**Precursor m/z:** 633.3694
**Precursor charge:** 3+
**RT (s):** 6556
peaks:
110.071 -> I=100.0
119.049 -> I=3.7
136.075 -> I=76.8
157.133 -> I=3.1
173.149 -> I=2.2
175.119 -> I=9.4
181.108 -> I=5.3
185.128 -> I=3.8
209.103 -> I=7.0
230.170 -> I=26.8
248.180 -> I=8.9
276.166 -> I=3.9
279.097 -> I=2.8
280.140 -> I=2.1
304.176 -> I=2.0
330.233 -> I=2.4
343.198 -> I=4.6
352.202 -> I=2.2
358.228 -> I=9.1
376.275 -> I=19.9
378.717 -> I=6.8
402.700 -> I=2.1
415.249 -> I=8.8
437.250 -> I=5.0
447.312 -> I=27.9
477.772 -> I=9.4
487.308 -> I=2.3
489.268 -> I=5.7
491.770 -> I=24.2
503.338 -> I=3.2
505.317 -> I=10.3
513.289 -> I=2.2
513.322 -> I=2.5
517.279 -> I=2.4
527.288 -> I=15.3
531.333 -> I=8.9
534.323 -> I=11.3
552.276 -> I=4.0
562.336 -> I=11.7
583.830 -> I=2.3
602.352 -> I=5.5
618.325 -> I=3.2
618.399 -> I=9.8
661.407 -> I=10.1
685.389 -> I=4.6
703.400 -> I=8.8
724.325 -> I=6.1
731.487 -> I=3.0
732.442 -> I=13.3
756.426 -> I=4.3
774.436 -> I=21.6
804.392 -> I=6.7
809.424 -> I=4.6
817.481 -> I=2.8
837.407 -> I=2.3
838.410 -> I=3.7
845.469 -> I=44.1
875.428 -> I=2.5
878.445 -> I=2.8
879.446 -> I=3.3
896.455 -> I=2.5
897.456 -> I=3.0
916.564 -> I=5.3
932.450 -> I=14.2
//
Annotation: y1 = 376.275, y2 = 447.312, y3 = 562.336, y4 = 661.407, y5 = 732.442, y7 = 916.564, b1 = 358.228, b2 = 489.268, b3 = 602.352, b4 = 703.400, b5 = 774.436, b6 = 845.469, b7++ = 491.770, b8++ = 527.288, b9++ = 583.830, b4-H2O = 685.389, b5-H2O = 756.426, a1 = 330.233, a6 = 817.481, internal AL-CO = 157.133, internal AH-CO = 181.108, internal AL = 185.128, internal AH = 209.103, internal AAH = 280.140, imm. H = 110.071, whole tag = 230.170
Best candidate: [TMT6plex]-QMLTAAHALAVDAK[TMT6plex] (high)
Mods: a TMT 6/10/11-plex tag on the N-terminus and a TMT 6/10/11-plex tag on K14
Elemental formula: C78[13C]8H146N20[15N]2O23S
Intensity explained: 59%
Bonds covered: 13 of 13
Protein match: Focal adhesion kinase 1 (Ptk2, P34152)
Protein positions: 1019-1032
Taxon: Mus musculus
Precursor neutral mass: 1897.086 Da
Residues whose order the peaks leave open: none
Likely also present: [TMT6plex]-ESATADAGYAILEK[TMT6plex]/3 at m/z 633.01, with y2 = 505.317, b3 = 517.279, b4 = 618.325, y3 = 618.399, y4 = 731.487, b6 = 804.392, b7 = 875.428, b8 = 932.450

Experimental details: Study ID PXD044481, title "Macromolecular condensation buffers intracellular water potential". Material from Mus musculus was analysed. Recorded for this sample: material: primary lung fibroblasts; tmt channels: control, hypoosmotic, hyperosmotic, low temperature, high temperature (duplicates) mixed in one run. The sample was digested using trypsin. The instrument was Q Exactive, and the fragmentation method was HCD.